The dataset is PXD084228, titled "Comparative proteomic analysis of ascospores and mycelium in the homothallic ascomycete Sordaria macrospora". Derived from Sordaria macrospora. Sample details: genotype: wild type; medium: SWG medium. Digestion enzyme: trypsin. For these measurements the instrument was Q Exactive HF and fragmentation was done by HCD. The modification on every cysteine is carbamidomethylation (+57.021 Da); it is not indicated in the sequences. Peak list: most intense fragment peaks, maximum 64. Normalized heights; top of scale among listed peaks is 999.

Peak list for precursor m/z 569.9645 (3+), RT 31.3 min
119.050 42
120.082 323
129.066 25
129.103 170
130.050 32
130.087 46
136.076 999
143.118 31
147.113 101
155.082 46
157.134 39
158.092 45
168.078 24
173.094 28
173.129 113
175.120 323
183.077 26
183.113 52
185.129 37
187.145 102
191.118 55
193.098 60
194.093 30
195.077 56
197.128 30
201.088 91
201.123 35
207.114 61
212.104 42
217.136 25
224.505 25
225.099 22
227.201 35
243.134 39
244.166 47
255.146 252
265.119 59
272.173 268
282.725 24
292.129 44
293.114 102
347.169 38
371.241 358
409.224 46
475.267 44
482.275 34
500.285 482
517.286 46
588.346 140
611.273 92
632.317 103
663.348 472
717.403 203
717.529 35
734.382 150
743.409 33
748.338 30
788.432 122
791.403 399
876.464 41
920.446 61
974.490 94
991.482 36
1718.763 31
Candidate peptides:
1) KFQALEAEGAYEVPR 99%
Mods: none; Theoretical neutral mass: 1706.8628 Da; Mass error: +5.2 ppm; Bonds covered: 11 of 14; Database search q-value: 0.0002; Protein: Aminotransferase class I/classII large domain-containing protein (SMACR_07234, A0A8S8ZL35); Species: Sordaria macrospora; Order not fixed by the main ion series: K1-A4
Interpreted peaks:
119.050 42 ?
120.082 323 imm. F
129.066 25 internal GA
129.103 170 ?
130.050 32 ?
130.087 46 ?
136.076 999 imm. Y
143.118 31 ?
147.113 101 ?
155.082 46 ?
157.134 39 internal AL-28
158.092 45 y1-17
168.078 24 ?
173.094 28 internal EA-28
173.129 113 ?
175.120 323 y1
183.077 26 internal EA-18
183.113 52 ?
185.129 37 internal AL
187.145 102 ?
191.118 55 ?
193.098 60 ?
194.093 30 ?
195.077 56 ?
197.128 30 internal VP
201.088 91 internal EA
201.123 35 ?
207.114 61 ?
212.104 42 ?
217.136 25 ?
224.505 25 ?
225.099 22 ?
227.201 35 ?
243.134 39 internal LE
244.166 47 ?
255.146 252 y2-17
265.119 59 internal YE-28
272.173 268 y2
282.725 24 ?
292.129 44 internal GAY
293.114 102 internal YE
347.169 38 internal FQA
371.241 358 y3
409.224 46 ?
475.267 44 b4
482.275 34 y4-18
500.285 482 y4
517.286 46 ?
588.346 140 b5
611.273 92 ?
632.317 103 ?
663.348 472 y5
717.403 203 b6
717.529 35 ?
734.382 150 y6
743.409 33 ?
748.338 30 ?
788.432 122 b7
791.403 399 y7
876.464 41 ?
920.446 61 y8
974.490 94 b9
991.482 36 y9
1718.763 31 ?